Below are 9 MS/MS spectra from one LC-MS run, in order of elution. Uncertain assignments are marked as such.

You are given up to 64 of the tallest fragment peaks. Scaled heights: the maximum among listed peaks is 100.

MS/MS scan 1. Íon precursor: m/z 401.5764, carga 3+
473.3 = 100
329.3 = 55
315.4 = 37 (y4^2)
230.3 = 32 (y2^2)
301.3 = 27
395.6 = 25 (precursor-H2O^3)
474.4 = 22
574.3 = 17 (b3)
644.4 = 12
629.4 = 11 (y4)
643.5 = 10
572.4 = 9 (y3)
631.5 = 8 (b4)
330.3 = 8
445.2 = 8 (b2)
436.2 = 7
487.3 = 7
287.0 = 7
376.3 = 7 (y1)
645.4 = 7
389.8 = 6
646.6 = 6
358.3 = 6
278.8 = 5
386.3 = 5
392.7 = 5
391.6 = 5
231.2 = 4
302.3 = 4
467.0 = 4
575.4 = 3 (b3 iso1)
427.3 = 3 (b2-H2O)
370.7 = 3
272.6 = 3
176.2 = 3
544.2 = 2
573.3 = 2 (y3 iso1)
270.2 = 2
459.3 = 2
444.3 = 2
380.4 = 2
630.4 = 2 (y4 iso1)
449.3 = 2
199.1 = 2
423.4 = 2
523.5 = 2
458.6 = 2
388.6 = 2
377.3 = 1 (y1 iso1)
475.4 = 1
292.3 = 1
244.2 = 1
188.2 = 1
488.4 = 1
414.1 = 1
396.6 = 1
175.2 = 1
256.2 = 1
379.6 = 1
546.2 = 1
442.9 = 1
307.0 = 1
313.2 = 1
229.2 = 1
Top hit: (+229.16)-QSEGLT(-18.01)K(+229.16) (probable, 90%)
Precursor error: +0.1 ppm
Matched intensity: 32%
Bonds covered: 5 of 6
From protein: B-cell receptor-associated protein 31 (BCAP31, P51572)
Taxon: Homo sapiens
Neutral mass: 1201.707 Da
Residues the ladder does not order: Q1-S2

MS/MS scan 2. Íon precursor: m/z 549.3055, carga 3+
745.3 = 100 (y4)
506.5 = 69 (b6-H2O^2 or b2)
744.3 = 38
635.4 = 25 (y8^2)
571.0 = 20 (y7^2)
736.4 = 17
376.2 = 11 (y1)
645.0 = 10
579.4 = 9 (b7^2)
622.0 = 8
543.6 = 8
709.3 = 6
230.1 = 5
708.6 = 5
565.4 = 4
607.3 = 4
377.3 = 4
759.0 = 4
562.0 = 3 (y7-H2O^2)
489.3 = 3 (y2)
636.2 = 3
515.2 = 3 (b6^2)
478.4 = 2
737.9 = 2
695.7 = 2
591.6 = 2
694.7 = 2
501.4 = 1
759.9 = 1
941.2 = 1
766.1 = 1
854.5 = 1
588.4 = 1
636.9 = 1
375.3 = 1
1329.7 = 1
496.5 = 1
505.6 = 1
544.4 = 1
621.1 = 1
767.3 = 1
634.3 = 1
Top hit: (+229.16)-FEEMIQQIK(+229.16), carrying a sodium ion in place of a proton (+21.982 Da) at an undetermined site (probable, 85%); something else (outside chance, 15%)
From protein: T-complex protein 1 subunit epsilon (CCT5, P48643)
Taxon: Homo sapiens
Neutral mass: 1644.895 Da

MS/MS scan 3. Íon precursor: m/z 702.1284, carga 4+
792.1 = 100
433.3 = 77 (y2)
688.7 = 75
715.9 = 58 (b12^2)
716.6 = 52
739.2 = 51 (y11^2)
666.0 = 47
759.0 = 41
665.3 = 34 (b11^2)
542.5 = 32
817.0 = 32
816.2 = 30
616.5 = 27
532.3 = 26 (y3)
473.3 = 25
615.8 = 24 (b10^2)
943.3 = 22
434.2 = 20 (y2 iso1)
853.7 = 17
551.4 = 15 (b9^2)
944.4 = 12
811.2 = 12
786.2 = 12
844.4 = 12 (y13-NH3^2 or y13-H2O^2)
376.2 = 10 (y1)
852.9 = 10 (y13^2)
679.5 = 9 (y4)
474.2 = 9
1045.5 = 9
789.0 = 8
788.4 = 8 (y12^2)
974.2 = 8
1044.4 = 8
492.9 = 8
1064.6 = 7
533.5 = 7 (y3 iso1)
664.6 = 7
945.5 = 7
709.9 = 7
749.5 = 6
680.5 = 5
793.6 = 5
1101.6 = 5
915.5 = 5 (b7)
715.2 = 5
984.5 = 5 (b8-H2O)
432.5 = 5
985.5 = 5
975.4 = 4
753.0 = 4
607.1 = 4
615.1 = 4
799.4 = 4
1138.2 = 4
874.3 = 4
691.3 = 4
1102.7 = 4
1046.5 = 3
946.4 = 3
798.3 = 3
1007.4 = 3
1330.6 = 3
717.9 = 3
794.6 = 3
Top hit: (+229.16)-IVSGEAESVEVTPENLQDFVGK(+229.16) (secure, 99%)
Precursor error: -0.2 ppm
Matched intensity: 34%
Bonds covered: 9 of 21
From protein: Lon protease homolog, mitochondrial (LONP1, P36776)
Taxon: Homo sapiens
Neutral mass: 2804.484 Da
Residues the ladder does not order: I1-E7, S8-V9, P13-D18

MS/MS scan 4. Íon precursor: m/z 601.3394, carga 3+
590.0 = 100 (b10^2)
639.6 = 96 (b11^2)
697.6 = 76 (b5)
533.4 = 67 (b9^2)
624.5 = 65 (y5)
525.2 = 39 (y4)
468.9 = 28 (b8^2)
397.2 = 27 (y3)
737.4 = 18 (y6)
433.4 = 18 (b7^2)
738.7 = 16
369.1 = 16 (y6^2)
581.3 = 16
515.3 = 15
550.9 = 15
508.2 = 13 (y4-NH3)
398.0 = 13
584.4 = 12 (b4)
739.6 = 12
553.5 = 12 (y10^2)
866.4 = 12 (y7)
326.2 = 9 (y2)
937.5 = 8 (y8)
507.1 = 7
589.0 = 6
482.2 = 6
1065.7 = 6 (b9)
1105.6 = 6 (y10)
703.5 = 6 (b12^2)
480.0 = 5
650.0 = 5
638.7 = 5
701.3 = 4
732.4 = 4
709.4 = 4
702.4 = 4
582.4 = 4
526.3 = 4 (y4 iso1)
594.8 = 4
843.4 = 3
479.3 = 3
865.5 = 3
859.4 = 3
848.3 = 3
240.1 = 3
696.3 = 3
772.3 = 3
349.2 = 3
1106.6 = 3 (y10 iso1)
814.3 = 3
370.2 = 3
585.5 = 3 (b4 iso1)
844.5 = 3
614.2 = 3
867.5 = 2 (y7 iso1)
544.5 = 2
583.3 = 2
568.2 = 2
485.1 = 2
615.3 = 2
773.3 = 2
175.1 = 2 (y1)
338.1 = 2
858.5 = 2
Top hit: (+229.16)-VLAALPAAELVQAC(+47.98)R (probable, 90%)
Precursor error: -0.4 ppm
Matched intensity: 76%
Bonds covered: 10 of 14
From protein: F-box only protein 2 (FBXO2, Q9UK22)
Taxon: Homo sapiens
Neutral mass: 1800.996 Da
Residues the ladder does not order: V1-A4, P6-A7

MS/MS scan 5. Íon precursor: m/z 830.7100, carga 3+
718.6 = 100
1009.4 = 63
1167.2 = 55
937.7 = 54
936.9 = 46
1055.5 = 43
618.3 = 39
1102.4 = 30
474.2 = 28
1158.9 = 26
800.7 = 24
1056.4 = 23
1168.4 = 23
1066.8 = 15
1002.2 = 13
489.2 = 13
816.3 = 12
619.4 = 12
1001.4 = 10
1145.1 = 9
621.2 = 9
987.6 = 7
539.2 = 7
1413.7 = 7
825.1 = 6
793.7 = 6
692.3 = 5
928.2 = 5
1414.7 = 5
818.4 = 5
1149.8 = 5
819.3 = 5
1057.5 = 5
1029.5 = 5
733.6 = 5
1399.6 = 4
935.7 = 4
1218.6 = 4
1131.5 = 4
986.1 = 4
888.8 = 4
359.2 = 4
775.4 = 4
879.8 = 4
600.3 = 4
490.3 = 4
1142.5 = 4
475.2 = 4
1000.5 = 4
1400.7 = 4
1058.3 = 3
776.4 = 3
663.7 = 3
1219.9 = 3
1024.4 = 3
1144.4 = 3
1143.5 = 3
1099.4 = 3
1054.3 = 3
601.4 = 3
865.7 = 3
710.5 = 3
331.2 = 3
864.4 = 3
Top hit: none found
Neutral mass: 2489.108 Da

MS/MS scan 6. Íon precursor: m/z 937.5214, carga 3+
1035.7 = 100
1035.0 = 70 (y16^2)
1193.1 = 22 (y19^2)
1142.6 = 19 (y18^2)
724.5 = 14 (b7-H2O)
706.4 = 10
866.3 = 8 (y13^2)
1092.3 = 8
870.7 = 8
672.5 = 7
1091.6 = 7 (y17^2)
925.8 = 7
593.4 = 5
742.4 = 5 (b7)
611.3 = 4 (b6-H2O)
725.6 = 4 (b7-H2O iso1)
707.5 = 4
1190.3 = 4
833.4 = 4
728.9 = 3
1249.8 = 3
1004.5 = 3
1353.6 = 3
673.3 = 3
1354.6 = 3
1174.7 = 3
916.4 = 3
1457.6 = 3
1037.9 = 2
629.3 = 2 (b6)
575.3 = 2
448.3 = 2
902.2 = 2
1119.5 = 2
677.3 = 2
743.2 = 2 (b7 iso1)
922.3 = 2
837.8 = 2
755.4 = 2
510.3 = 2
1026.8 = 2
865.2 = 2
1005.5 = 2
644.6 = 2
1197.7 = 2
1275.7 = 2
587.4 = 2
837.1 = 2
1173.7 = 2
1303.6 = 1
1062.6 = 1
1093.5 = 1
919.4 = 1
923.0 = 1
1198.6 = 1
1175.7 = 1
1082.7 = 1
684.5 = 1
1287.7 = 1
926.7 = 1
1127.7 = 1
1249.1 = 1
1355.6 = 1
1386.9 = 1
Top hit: SLLLTTIPQIGSTEWSETLHNLK(+229.16) (probable, 90%)
Precursor error: -0.2 ppm
Matched intensity: 40%
Bonds covered: 5 of 22
From protein: S-methyl-5'-thioadenosine phosphorylase (MTAP, Q13126)
Taxon: Homo sapiens
Neutral mass: 2809.542 Da
Residues the ladder does not order: S1-L4, P8-I10, G11-K23

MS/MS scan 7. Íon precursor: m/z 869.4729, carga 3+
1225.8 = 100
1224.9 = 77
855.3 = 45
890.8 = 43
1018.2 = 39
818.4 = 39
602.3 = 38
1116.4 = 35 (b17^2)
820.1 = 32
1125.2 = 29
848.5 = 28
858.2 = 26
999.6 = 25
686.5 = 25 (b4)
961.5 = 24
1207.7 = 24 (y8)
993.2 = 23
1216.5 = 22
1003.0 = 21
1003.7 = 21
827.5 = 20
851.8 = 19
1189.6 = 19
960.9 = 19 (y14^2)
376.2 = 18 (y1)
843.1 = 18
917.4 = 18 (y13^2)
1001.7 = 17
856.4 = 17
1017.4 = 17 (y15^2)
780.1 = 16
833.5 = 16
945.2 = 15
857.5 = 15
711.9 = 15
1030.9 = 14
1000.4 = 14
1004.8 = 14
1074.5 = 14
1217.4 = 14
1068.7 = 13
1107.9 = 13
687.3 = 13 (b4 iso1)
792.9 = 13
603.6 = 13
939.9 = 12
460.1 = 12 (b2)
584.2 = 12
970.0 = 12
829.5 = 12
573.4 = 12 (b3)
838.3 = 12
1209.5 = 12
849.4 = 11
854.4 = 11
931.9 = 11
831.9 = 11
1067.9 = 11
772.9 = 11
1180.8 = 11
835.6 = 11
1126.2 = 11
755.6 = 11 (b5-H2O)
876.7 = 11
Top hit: (+229.16)-ETLISWLQAQMLNPQPEK(+229.16) with a sodium ion in place of a proton (+21.982 Da); the site is not settled (outside chance, 25%); something else (favoured, 75%)
Neutral mass: 2605.397 Da

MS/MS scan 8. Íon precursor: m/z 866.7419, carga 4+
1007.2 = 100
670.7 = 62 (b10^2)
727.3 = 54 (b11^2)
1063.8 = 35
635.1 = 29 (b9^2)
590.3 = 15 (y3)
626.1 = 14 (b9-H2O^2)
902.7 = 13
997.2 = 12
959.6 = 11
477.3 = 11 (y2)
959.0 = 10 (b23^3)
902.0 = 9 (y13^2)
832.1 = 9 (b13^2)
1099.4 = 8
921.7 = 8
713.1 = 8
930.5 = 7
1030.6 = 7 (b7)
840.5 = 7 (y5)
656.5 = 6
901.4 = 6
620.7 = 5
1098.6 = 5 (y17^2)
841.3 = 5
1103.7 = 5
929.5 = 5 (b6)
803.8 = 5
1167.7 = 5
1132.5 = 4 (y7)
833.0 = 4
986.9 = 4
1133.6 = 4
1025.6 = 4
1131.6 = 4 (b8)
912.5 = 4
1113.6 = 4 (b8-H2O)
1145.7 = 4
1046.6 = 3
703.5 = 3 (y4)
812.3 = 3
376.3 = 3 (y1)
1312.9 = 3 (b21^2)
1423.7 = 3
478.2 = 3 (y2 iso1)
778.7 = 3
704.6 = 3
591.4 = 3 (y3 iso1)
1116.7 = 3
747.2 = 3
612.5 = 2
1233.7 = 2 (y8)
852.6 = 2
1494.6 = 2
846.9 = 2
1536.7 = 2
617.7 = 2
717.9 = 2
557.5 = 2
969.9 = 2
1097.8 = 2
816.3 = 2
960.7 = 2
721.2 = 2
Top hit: (+229.16)-VTWLAETTHALPIPVIC(+57.02)VTYEHLITK(+229.16) (secure, 99%)
Precursor error: +0.9 ppm
Matched intensity: 46%
Bonds covered: 14 of 25
From protein: Bifunctional glutamate/proline--tRNA ligase (EPRS1, P07814)
Taxon: Homo sapiens
Neutral mass: 3462.938 Da
Residues the ladder does not order: V1-E6, P12-I13, P14-V18, Y20-E21

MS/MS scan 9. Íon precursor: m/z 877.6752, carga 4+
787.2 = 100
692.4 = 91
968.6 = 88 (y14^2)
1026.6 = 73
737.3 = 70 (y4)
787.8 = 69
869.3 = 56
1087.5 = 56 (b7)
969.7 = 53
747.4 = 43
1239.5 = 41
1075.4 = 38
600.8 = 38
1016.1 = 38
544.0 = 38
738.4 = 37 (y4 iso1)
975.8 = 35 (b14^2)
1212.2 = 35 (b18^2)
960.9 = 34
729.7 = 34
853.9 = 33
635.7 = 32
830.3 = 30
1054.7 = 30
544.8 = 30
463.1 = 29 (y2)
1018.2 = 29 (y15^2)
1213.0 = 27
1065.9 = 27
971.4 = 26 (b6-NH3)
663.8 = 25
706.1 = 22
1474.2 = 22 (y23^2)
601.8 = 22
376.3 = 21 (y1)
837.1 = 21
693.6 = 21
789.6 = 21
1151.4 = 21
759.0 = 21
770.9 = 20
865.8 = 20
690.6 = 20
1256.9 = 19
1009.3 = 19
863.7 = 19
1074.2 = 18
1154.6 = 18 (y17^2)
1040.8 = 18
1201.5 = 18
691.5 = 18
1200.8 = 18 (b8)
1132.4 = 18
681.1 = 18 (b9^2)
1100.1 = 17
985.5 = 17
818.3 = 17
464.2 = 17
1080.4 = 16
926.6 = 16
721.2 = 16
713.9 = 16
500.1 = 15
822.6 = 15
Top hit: (+229.16)-LW(+31.99)ESPNVLC(+57.02)LVYDVTNEESFNNC(+57.02)SK(+229.16) (outside chance, 35%); something else (favoured, 65%)
Neutral mass: 3506.672 Da

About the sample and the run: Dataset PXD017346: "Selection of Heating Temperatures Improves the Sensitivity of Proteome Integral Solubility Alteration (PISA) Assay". The material is from Homo sapiens. Conditions of this sample: material: cell line lysate. The sample was digested using trypsin. Fragmentation: CID; instrument: Orbitrap Fusion. Fragments were measured at unit resolution, so match them within 0.5 m/z.